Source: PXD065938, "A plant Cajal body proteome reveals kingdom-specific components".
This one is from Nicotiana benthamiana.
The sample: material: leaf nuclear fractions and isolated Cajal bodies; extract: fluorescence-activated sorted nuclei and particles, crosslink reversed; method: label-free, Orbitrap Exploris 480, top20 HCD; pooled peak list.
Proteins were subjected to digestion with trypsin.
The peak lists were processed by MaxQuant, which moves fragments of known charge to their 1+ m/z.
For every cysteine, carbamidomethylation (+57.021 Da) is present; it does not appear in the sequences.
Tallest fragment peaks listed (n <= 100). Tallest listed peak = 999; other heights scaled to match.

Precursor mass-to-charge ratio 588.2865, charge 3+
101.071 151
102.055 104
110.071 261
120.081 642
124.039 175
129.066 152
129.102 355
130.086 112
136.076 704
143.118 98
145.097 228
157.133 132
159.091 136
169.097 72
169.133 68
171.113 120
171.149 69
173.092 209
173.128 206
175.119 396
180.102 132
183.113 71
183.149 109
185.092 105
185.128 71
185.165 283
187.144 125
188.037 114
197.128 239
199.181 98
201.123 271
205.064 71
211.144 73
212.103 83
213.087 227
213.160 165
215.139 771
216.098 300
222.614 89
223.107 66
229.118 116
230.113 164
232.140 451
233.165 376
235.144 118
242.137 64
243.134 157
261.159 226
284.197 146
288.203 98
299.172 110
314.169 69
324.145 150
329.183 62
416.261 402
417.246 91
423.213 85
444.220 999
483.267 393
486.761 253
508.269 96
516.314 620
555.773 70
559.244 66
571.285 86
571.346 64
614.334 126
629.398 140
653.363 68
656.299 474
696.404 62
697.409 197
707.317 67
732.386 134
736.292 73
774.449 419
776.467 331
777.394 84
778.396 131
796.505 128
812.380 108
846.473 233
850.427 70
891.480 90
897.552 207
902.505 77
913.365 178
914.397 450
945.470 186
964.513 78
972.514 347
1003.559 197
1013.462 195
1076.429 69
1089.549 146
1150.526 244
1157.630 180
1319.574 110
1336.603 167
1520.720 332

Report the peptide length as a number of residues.
Length: 16 residues.

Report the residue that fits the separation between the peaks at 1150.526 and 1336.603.
The difference is 186.077, which corresponds to tryptophan (W), residue mass 186.079.

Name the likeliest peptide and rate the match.
EIAIWHVGSNPDPDGR - 0.99

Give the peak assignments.
m/z 444.220: y4
m/z 215.139: a2
m/z 656.299: y6
m/z 232.140: y2
m/z 914.397: y9
m/z 175.119: y1
m/z 1520.720: y14
m/z 110.071: imm(H)
m/z 1150.526: y11
m/z 1013.462: y10
m/z 1336.603: y12
m/z 243.134: b2
m/z 1089.549: b10-H2O
m/z 159.091: imm(W)
m/z 732.386: b6-H2O
m/z 1319.574: y12-NH3
m/z 102.055: a1
m/z 508.269: AIWH internal
m/z 222.614: y4++
m/z 423.213: WHV internal
m/z 314.169: b3
m/z 559.244: y5

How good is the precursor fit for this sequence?
Calculated m/z: 588.2884; error: -3.3 ppm.

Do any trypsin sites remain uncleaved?
Zero missed sites.

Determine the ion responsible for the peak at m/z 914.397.
m/z 914.397 corresponds to y9, i.e. the last 9 residues (GSNPDPDGR), charge 1+.

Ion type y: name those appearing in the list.
y1, y2, y4, y5, y6, y9, y10, y11, y12 and y14.